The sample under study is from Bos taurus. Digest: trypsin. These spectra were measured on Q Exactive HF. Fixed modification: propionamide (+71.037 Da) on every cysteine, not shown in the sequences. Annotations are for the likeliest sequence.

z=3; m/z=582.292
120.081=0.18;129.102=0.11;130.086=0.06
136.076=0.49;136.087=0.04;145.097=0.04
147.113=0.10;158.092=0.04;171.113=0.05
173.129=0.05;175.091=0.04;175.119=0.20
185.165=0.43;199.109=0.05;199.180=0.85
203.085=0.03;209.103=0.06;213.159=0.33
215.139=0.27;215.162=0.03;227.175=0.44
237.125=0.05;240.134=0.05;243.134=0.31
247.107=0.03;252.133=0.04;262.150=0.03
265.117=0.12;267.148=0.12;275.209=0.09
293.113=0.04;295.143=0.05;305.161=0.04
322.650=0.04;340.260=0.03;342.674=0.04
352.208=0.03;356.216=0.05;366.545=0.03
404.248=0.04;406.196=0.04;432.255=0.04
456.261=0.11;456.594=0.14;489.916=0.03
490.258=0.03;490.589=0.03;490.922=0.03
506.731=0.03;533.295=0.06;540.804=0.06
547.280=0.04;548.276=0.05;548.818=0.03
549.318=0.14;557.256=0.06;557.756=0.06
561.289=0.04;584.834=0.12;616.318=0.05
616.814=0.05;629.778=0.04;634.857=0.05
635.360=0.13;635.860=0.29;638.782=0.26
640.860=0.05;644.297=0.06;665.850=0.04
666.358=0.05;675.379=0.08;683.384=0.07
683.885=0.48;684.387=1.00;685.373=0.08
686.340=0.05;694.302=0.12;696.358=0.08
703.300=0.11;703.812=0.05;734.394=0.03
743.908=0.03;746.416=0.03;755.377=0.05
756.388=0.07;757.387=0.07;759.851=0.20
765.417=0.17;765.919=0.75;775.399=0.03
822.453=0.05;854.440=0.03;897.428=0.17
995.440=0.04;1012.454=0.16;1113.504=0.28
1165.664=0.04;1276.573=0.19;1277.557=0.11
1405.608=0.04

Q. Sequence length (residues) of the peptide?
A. 14 residues.

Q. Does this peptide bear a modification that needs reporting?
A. No modifications to list.

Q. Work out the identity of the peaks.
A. [(147.11, "y1 +K"), (275.21, "y2 +K"), (404.25, "y3 +E"), (533.30, "y4 +E"), (267.15, "y4++"), (696.36, "y5 +Y"), (897.43, "y7 +SN"), (1012.45, "y8 +D"), (506.73, "y8++"), (1113.50, "y9 +T"), (557.26, "y9++"), (1276.57, "y10 +Y"), (638.78, "y10++"), (1405.61, "y11 +E"), (703.30, "y11++"), (759.85, "y12++ +L"), (227.18, "b2 +LL"), (340.26, "b3 +L"), (129.10, "y1-H2O"), (130.09, "y1-NH3"), (995.44, "y8-NH3"), (629.78, "y10-H2O++"), (694.30, "y11-H2O++"), (199.18, "a2"), (356.22, "int LLE"), (406.20, "int LEY"), (136.08, "Imm-Y"), (557.76, "y9++ iso1")]

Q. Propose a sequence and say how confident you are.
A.
1) LLLEYTDSNYEEKK: 99%

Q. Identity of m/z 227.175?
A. The ion b2 gives the peak at m/z 227.175; it corresponds to the first 2 residues (LL), charge 1+.

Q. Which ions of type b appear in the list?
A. b2 and b3.